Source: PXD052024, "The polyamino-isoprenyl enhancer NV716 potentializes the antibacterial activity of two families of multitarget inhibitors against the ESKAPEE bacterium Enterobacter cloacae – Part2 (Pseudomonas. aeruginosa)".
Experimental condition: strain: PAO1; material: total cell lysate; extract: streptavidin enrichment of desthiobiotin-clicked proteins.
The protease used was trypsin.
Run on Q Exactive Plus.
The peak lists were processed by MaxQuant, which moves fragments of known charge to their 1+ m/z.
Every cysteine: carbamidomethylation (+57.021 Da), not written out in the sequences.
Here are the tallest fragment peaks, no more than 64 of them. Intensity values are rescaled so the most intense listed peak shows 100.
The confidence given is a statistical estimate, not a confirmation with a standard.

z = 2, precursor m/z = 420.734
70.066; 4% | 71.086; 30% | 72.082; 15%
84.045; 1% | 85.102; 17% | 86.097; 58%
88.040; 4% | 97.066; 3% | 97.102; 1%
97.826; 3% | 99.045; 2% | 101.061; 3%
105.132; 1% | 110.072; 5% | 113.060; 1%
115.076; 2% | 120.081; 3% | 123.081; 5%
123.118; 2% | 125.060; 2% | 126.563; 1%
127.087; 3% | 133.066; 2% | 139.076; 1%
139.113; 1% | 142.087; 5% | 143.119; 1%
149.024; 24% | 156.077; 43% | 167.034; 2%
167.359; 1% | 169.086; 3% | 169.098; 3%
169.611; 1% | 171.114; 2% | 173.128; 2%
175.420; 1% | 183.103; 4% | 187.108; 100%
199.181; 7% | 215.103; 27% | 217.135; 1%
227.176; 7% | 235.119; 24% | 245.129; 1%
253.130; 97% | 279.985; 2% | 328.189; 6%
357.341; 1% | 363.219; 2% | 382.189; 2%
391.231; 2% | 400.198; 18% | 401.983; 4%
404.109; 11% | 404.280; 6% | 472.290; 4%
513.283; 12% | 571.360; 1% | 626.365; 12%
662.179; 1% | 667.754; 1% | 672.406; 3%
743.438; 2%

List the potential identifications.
{"DVILFPH": "99%"}

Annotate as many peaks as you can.
70.066 is immonium P, 72.082 is immonium V, 86.097 is immonium L/I, 88.040 is a1, 110.072 is immonium H, 120.081 is immonium F, 156.077 is y1, 187.108 is a2, 199.181 is IL-CO internal, 215.103 is b2, 217.135 is FP-CO internal, 227.176 is IL internal, 235.119 is y2-H2O, 245.129 is FP internal, 253.130 is y2, 328.189 is b3, 363.219 is y6 2+, 382.189 is y3-H2O, 400.198 is y3, 513.283 is y4, 626.365 is y5